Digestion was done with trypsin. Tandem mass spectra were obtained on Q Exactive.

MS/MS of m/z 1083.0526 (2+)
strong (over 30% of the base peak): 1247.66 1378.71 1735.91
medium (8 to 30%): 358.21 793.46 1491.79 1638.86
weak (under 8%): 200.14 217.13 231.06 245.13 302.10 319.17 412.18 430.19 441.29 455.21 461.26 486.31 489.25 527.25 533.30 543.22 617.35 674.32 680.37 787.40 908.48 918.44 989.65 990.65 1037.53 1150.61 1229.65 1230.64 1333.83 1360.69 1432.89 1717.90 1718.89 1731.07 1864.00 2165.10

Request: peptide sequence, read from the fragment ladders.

In neutral form, the 2+ precursor at m/z 1083.0526 has a mass of 2164.091 Da.

y ladder, read from the C-terminal end, beginning with water plus a proton (19.018):
y ion 319.17: +300.15 = an unread stretch
y ion 533.30: +214.13 = possibly L/I + T (order not shown)
y ion 680.37: +147.07 = F
y ion 793.46: +113.09 = L/I
y ion 908.48: +115.02 = D
y ion 1037.53: +129.05 = E
y ion 1150.61: +113.08 = L/I
y ion 1247.66: +97.05 = P
y ion 1378.71: +131.05 = M
y ion 1491.79: +113.08 = L/I
y ion 1638.86: +147.07 = F
y ion 1735.91: +97.05 = P
y ion 1864.00: +128.09 = K
From the final y ion to the whole peptide (MH+): 301.10 = possibly D + W (order not shown)

We read the b series from the N-terminus, starting from a proton (1.007):
b2 231.06: +230.05 = possibly D + D
b3 302.10: +71.04 = A
b4 430.19: +128.09 = K
b5 527.25: +97.06 = P
b6 674.32: +147.07 = F
b7 787.40: +113.08 = L/I
b8 918.44: +131.04 = M

Combined: (230.05 Da)AKPFLMPLEDLF(214.13 Da)(300.15 Da). These steps give only the mass of each gap. Any L could be I.

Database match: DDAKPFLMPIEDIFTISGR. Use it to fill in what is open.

Gap 230.05 -> DD (230.054)
Gap 214.13 -> TI (214.132)
Gap 300.15 -> SGR (300.155)
Calculated mass 2164.087 Da; observed 2164.091 Da.

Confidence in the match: near certain, 98%
Fragment matches:
ion	m/z
y3 +SGR	319.17
y5 +TI	533.30
y6 +F	680.37
y7 +I	793.46
y8 +D	908.48
y9 +E	1037.53
y10 +I	1150.61
y11 +P	1247.66
y12 +M	1378.71
y13 +L	1491.79
y14 +F	1638.86
y15 +P	1735.91
y16 +K	1864.00
b2 +DD	231.06
b3 +A	302.10
b4 +K	430.19
b5 +P	527.25
b6 +F	674.32
b7 +L	787.40
b8 +M	918.44
y11-H2O	1229.65
y11-NH3	1230.64
y12-H2O	1360.69
y15-H2O	1717.90
y15-NH3	1718.89
b4-H2O	412.18
prec	2165.10
int AK	200.14
int PF-CO	217.13
int PF	245.13
int PFL	358.21
int PIED	455.21
int KPFL	486.31
int PFLM	489.25